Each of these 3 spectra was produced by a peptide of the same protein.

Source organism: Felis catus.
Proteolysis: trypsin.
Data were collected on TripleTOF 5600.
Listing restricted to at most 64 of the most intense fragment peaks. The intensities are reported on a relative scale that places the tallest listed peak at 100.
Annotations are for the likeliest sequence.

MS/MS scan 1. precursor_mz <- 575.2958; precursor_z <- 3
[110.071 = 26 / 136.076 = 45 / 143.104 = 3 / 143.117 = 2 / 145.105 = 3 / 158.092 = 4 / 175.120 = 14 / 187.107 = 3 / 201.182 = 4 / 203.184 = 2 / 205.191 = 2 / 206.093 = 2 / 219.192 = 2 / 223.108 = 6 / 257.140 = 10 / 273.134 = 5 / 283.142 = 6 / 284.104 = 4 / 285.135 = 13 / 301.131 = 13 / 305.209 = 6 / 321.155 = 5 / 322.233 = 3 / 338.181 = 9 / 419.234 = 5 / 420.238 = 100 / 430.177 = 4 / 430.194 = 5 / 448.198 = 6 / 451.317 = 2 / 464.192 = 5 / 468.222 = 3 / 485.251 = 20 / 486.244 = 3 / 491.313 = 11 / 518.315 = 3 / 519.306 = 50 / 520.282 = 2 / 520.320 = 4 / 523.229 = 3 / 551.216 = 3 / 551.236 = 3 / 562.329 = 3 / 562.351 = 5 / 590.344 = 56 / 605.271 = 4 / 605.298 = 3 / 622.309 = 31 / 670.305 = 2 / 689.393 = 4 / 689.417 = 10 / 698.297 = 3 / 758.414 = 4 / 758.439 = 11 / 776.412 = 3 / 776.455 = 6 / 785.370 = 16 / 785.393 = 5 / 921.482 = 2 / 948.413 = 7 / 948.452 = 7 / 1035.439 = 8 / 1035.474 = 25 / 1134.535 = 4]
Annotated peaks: 175.120 y1+; 338.181 y2+; 485.251 y3+; 622.309 y4+; 785.370 y5+; 948.452 y6+; 1035.474 y7+; 1134.535 y8+; 420.238 b1+; 519.306 b2+; 590.344 b3+; 689.417 b4+; 776.455 b5+; 158.092 y1-NH3+; 321.155 y2-NH3+; 468.222 y3-NH3+; 758.439 b5-H2O+; 921.482 b6-H2O+; 491.313 a2+; 562.351 a3+; 187.107 internal-VS; 257.140 internal-HF-CO; 273.134 internal-YH-CO; 285.135 internal-HF; 301.131 internal-YH; 448.198 internal-YHF; 464.192 internal-YYH; 110.071 immonium H; 136.076 immonium Y
Peptide: [iTRAQ8plex]-DVAVSYYHFYR, probability 0.99

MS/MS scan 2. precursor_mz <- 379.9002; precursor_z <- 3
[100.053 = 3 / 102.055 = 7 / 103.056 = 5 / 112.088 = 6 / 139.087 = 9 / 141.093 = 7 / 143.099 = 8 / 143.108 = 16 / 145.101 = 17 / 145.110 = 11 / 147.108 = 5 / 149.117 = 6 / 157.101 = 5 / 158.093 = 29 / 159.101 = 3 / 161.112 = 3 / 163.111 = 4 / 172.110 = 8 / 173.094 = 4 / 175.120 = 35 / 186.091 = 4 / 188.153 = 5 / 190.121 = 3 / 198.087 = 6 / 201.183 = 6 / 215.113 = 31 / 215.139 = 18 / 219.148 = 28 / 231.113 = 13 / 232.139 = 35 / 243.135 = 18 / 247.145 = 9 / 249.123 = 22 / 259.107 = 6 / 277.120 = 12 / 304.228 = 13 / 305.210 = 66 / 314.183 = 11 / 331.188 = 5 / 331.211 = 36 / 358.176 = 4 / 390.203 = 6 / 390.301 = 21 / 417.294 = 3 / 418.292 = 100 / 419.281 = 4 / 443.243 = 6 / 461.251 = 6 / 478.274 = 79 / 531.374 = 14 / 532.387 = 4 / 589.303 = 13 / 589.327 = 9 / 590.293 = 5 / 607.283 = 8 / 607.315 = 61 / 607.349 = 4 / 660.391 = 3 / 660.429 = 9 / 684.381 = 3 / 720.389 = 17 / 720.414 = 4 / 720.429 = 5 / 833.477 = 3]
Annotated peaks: 175.120 y1+; 232.139 y2+; 331.211 y3+; 478.274 y4+; 607.315 y5+; 720.414 y6+; 418.292 b1+; 531.374 b2+; 660.429 b3+; 158.093 y1-NH3+; 215.113 y2-NH3+; 314.183 y3-NH3+; 461.251 y4-NH3+; 589.303 y5-H2O+; 590.293 y5-NH3+; 390.301 a1+; 215.139 internal-LE-CO; 219.148 internal-FV-CO; 243.135 internal-LE; 247.145 internal-FV; 390.203 internal-LEF; 102.055 immonium E; 112.088 immonium R-NH3; 305.210 tag ion
Peptide: [iTRAQ8plex]-ILEFVGR, probability 0.99

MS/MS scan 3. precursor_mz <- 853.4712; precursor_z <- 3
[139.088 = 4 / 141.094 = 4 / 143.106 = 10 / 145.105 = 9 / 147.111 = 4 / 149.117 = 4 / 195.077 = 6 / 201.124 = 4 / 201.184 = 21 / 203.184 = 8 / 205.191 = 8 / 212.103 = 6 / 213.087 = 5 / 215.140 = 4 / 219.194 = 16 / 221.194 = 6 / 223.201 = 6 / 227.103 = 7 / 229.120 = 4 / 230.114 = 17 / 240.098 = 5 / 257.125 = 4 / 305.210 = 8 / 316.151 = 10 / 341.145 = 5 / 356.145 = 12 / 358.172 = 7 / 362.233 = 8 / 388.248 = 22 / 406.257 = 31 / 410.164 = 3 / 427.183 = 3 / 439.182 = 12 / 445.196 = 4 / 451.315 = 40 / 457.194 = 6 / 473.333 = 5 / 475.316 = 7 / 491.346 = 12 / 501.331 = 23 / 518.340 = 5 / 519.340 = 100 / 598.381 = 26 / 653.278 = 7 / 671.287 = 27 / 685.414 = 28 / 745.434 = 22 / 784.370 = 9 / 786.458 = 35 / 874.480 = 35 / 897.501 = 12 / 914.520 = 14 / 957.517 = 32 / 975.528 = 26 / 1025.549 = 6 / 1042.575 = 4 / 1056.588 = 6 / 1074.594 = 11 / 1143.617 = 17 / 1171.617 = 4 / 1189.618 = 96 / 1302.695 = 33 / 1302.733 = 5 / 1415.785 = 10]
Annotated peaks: 451.315 y1+; 598.381 y2+; 685.414 y3+; 786.458 y4+; 914.520 y5+; 1042.575 y6+; 1143.617 y7+; 406.257 b1+; 519.340 b2+; 745.434 b4+; 874.480 b5+; 975.528 b6+; 1074.594 b7+; 1189.618 b8+; 1302.695 b9+; 1415.785 b10+; 897.501 y5-NH3+; 1025.549 y6-NH3+; 501.331 b2-H2O+; 957.517 b6-H2O+; 1056.588 b7-H2O+; 1171.617 b8-H2O+; 491.346 a2+; 201.124 internal-TV; 212.103 internal-TQ-H2O; 215.140 internal-IT; 230.114 internal-TQ; 356.145 internal-PEE; 358.172 internal-TQQ; 671.287 internal-PEETVD; 305.210 tag ion
Peptide: [iTRAQ8plex]-TLPEETVDLITQQTSFK[iTRAQ8plex], probability 0.99

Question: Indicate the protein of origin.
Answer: Sulfotransferase (LOC101088902, A0ABI7ZWZ8).

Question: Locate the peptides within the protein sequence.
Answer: DVAVSYYHFYR (134-144), ILEFVGR (207-213), TLPEETVDLITQQTSFK (214-230).

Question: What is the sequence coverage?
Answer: Coverage: 35 of 295 residues, 12%.